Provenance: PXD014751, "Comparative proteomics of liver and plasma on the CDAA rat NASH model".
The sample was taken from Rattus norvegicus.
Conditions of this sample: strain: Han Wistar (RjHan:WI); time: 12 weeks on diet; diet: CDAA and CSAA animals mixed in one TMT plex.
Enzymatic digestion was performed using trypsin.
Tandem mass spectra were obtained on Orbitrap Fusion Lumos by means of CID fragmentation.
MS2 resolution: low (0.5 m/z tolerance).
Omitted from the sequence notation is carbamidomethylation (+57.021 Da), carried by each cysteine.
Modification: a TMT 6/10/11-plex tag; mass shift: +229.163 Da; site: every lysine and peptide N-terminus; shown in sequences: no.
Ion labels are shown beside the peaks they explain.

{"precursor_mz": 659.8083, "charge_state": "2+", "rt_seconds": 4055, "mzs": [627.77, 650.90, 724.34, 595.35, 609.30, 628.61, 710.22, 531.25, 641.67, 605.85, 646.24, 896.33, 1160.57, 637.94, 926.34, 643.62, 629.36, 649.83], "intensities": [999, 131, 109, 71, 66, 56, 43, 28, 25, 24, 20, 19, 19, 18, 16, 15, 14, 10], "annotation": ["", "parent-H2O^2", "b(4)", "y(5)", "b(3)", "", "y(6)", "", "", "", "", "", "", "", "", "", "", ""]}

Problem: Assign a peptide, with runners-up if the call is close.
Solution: YTDDTAM[+15.9949]TR
Probability: 0.99

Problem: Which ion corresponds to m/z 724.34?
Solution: At m/z 724.34: b(4), corresponding to the first 4 residues (YTDD), charge 1+.

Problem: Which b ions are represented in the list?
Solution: b3 and b4.

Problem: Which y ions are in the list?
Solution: y5 and y6.